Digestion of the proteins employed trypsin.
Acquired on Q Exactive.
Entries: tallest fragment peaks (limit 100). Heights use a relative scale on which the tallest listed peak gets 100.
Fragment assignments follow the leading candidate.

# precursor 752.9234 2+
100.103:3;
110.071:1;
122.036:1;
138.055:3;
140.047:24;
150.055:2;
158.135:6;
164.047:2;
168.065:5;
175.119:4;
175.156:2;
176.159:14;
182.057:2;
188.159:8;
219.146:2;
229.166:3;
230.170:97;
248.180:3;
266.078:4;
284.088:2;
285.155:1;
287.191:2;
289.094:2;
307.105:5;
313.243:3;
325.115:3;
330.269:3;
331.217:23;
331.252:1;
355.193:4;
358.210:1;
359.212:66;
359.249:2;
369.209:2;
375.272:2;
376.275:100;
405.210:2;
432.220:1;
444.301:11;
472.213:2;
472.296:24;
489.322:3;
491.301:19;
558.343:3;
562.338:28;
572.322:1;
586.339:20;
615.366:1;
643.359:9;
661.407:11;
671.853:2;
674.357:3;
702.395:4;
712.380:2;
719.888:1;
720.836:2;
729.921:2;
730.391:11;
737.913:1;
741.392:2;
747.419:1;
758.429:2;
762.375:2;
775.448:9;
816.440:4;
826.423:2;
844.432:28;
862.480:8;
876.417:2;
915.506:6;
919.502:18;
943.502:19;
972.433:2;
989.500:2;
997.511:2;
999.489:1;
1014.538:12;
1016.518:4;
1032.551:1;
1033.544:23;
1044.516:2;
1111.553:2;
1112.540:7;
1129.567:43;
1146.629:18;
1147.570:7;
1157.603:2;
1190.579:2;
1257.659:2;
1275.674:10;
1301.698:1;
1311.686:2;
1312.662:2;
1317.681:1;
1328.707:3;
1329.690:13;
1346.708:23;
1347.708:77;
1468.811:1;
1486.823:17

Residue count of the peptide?
Residues: 10.

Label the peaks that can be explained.
376.275 y1 +K(tmt), 491.301 y2 +D, 562.338 y3 +A, 661.407 y4 +V, 775.448 y5 +N, 862.480 y6 +S, 919.502 y7 +G, 1033.544 y8 +N, 1146.629 y9 +I, 359.212 b1 +(tmt)-E, 472.296 b2 +I, 586.339 b3 +N, 643.359 b4 +G, 730.391 b5 +S, 844.432 b6 +N, 943.502 b7 +V, 1014.538 b8 +A, 1129.567 b9 +D, 359.249 y1-NH3, 758.429 y5-NH3, 1016.518 y8-NH3, 712.380 b5-H2O, 826.423 b6-H2O, 997.511 b8-NH3, 1111.553 b9-H2O, 1112.540 b9-NH3, 331.217 a1, 444.301 a2, 558.343 a3, 615.366 a4, 702.395 a5, 816.440 a6, 915.506 a7, 285.155 internal ING, 230.170 cleaved tag

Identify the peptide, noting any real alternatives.
(tmt)-EINGSNVADK(tmt)
Certainty: 0.99

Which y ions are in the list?
y1, y2, y3, y4, y5, y6, y7, y8 and y9.

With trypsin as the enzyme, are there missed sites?
None.

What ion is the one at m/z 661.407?
The ion at m/z 661.407 is y4, corresponding to the last 4 residues (VADK), charge 1+.